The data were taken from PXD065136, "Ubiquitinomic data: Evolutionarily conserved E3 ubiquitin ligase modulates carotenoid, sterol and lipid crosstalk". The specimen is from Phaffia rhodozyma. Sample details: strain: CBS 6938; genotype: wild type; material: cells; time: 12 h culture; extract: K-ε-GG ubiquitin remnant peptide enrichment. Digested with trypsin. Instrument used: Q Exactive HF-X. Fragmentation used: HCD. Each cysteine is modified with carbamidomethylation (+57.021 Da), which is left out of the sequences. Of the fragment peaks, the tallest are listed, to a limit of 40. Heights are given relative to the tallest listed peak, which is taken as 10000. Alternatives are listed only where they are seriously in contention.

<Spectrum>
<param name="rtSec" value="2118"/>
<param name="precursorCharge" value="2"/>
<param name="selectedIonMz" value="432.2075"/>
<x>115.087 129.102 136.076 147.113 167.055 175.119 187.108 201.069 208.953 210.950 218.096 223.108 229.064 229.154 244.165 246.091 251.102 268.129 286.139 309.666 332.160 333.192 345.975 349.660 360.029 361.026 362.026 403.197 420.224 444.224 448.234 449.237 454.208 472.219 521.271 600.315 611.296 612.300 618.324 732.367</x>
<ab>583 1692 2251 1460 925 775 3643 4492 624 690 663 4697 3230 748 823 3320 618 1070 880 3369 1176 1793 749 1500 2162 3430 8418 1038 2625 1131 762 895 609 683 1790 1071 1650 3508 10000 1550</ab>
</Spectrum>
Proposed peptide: MNPTSWK
ID confidence: near certain, 99%
Other contenders: none found
Chemical formula: C38H58N10O11S
Calculated mass: 862.4007 Da
Precursor mass error: -0.3 ppm
Matched intensity: 44%
Cleavages seen: 6 of 6
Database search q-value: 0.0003
Taxon: Phaffia rhodozyma
Observed mass: 862.400 Da
Residues the ladder does not order: none
Explained peaks: 129.102: y1-H2O, 147.113: y1, 218.096: a2, 229.064: b2-NH3, 246.091: b2, 268.129: int(PTS-H2O), 286.139: int(PTS), 309.666: y5 2+, 333.192: y2, 403.197: y3-NH3, 420.224: y3, 472.219: int(PTSW), 521.271: y4, 600.315: y5-H2O, 618.324: y5, 732.367: y6